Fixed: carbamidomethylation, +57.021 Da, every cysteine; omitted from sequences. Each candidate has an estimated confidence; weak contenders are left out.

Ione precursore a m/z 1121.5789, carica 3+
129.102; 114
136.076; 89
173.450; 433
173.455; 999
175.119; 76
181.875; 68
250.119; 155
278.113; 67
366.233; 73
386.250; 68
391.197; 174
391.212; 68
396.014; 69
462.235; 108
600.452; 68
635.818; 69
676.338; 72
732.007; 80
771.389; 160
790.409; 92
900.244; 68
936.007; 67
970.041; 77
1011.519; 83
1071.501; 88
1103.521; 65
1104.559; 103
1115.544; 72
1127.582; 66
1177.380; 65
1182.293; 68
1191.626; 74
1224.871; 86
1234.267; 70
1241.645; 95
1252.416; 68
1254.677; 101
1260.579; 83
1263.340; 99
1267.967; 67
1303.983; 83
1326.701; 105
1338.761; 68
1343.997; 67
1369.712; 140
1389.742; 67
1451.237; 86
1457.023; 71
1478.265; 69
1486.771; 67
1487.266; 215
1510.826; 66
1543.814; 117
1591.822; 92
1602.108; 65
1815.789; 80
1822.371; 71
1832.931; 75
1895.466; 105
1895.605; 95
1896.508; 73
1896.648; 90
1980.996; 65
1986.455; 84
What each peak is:
| m/z | ion |
|---|---|
| 175.12 | y1 +R |
| 771.39 | y6 |
| 1832.93 | y16 |
| 1369.71 | y25^2+ |
| 1451.24 | y26^2+ +Y |
| 1486.77 | y27^2+ +A |
| 278.11 | b2 +NY |
| 391.20 | b3 +L |
| 462.24 | b4 +A |
| 1487.27 | b27^2+ |
| 1478.27 | b27-H2O^2+ |
| 250.12 | a2 |
| 136.08 | imm(Y) |
Peptide matches: {"NYLAYSAVDIIAHVIEGYLTASVQPHFQSR": "90%"}
Modifications: none | Molecular formula: C154H232N40O45 | Calculated monoisotopic mass: 3361.7095 Da | Error: +1.6 ppm | Precursor neutral mass: 3361.715 Da | Order taken from the database: N1-Y2, S6-V14, I15-Q24, P25-F27, Q28-S29

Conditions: Species in the dataset: Sulfurospirillum multivorans and Sulfurospirillum cavolei NBRC 109482. The sample: material: cells; extract: crude extract, short SDS gel cleanup. The peptides come from proteins digested with trypsin. Run on Orbitrap Fusion, fragmented with HCD.